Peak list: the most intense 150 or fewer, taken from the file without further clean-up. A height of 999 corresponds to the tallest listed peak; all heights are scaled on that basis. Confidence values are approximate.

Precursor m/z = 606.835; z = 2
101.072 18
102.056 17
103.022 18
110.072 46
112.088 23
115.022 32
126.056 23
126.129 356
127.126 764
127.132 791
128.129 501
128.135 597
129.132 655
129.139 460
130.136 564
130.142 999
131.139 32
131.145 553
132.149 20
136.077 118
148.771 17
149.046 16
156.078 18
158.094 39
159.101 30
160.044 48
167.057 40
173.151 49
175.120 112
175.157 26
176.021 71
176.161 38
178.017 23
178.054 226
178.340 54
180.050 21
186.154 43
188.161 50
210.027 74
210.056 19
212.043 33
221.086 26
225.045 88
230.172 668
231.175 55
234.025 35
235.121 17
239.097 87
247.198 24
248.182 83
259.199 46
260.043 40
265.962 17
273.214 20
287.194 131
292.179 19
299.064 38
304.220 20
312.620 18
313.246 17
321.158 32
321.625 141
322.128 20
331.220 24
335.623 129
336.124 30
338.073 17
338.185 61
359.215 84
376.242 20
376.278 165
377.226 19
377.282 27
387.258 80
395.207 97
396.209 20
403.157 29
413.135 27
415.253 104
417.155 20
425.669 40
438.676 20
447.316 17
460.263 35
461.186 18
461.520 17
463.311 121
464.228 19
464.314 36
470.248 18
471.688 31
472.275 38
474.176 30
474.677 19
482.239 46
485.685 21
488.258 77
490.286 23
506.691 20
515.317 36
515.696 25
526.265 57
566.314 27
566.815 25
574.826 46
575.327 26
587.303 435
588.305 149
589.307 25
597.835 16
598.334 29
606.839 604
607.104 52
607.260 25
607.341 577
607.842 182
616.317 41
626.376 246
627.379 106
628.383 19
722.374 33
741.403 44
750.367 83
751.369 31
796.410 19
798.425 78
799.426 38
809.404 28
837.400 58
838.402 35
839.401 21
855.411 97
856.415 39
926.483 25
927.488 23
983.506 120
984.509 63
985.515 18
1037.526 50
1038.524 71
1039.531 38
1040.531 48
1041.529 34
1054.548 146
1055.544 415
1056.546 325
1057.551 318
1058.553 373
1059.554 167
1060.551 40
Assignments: 101.07 imm(Q), 126.13 reporter ion, 127.13 reporter ion, 127.13 reporter ion, 128.13 reporter ion, 128.14 reporter ion, 129.13 reporter ion, 129.14 reporter ion, 130.14 reporter ion, 130.14 reporter ion, 131.14 reporter ion, 131.15 reporter ion, 132.15 reporter ion isotope, 136.08 imm(Y), 230.17 tag ion, 231.18 tag ion isotope, 259.20 a1, 287.19 b1, 336.12 int GDY, 376.28 y1, 377.28 y1 isotope, 387.26 a2, 415.25 b2, 463.31 y2, 464.31 y2 isotope, 472.28 b3, 587.30 b4, 588.31 b4 isotope, 589.31 b4 2nd isotope, 597.84 prec-18^2, 606.84 prec^2, 607.34 prec^2 isotope, 607.84 prec^2 2nd isotope, 626.38 y3, 627.38 y3 isotope, 628.38 y3 2nd isotope, 722.37 a5, 741.40 y4, 750.37 b5, 751.37 b5 isotope, 798.43 y5, 799.43 y5 isotope, 809.40 a6, 837.40 b6, 838.40 b6 isotope, 839.40 b6 2nd isotope, 926.48 y6, 927.49 y6 isotope
Peptide matches:
1) [TMT6plex]-GQGDYSK[TMT6plex]	0.99
Elemental formula: C47[13C]8H87N11[15N]2O17 | Matched intensity: 65% | Cleavages seen: 6 of 6 | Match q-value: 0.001 | Order not shown by the fragments: none

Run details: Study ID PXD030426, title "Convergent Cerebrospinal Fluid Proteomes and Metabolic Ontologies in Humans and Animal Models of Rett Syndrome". Species in the dataset: Homo sapiens and Rattus norvegicus. The digestion used trypsin. Measured on Orbitrap Fusion Lumos (HCD).